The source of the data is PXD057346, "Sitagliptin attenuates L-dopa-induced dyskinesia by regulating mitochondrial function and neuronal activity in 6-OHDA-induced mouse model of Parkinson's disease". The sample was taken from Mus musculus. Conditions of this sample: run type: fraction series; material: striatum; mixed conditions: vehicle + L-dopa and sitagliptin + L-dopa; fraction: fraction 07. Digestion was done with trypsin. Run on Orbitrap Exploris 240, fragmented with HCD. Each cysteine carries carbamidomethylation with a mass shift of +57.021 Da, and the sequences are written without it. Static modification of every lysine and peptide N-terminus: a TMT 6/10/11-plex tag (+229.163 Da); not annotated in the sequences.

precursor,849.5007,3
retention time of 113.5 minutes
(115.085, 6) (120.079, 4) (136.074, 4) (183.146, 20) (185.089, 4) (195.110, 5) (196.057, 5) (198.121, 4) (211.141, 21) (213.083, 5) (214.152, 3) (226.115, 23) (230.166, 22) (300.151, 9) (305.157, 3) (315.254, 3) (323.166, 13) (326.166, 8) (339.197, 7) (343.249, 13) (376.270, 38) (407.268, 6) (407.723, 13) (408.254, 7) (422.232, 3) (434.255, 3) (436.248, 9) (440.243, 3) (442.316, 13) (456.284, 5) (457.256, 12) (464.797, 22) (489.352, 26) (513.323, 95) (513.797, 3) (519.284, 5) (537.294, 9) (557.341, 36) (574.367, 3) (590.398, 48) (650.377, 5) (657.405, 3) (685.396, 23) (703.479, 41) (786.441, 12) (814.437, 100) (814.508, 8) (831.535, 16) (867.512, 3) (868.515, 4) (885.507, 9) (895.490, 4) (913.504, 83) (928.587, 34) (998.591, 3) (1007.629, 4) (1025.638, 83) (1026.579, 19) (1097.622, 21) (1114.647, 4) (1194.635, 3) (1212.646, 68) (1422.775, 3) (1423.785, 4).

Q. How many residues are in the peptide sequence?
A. The peptide has 19 residues.

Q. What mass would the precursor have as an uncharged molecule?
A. Taking the proton mass 1.00728 off the m/z and then multiplying by 3 gives 2545.480 Da.

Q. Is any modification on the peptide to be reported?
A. Yes, the peptide is modified: deamidation on N3.

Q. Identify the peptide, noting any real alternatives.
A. LVN[Deamidated]QEVLADPLVPPQLTIK 0.99

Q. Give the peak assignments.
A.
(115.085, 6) [?] (120.079, 4) [?] (136.074, 4) [?] (183.146, 20) [internal PL-CO] (185.089, 4) [internal DP-CO] (195.110, 5) [internal PP] (196.057, 5) [?] (198.121, 4) [internal PQ-CO] (211.141, 21) [internal PL] (213.083, 5) [internal DP] (214.152, 3) [?] (226.115, 23) [internal PQ] (230.166, 22) [cleaved tag] (300.151, 9) [internal LAD] (305.157, 3) [?] (315.254, 3) [a1] (323.166, 13) [internal PPQ] (326.166, 8) [internal DPL] (339.197, 7) [internal PQL] (343.249, 13) [b1] (376.270, 38) [y1] (407.268, 6) [y5-H2O^2] (407.723, 13) [?] (408.254, 7) [?] (422.232, 3) [internal VPPQ] (434.255, 3) [?] (436.248, 9) [internal PPQL] (440.243, 3) [internal PQLT] (442.316, 13) [b2] (456.284, 5) [y6-NH3^2] (457.256, 12) [?] (464.797, 22) [y6^2] (489.352, 26) [y2] (513.323, 95) [y7^2] (513.797, 3) [?] (519.284, 5) [?] (537.294, 9) [internal PPQLT] (557.341, 36) [b3] (574.367, 3) [?] (590.398, 48) [y3] (650.377, 5) [internal PPQLTI] (657.405, 3) [a4] (685.396, 23) [b4] (703.479, 41) [y4] (786.441, 12) [a5] (814.437, 100) [b5] (814.508, 8) [y5-NH3] (831.535, 16) [y5] (867.512, 3) [?] (868.515, 4) [?] (885.507, 9) [a6] (895.490, 4) [b6-H2O] (913.504, 83) [b6] (928.587, 34) [y6] (998.591, 3) [a7] (1007.629, 4) [y7-H2O] (1025.638, 83) [y7] (1026.579, 19) [b7] (1097.622, 21) [b8] (1114.647, 4) [?] (1194.635, 3) [b9-H2O] (1212.646, 68) [b9] (1422.775, 3) [b11] (1423.785, 4) [b11 13C].

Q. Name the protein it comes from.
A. NADH-ubiquinone oxidoreductase 75 kDa subunit, mitochondrial (Ndufs1, Q91VD9), residues 674 to 692.

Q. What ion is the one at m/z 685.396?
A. mz=685.396; ion=b4; description=the first 4 residues (LVNQ), charge 1+

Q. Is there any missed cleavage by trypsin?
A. No missed cleavages.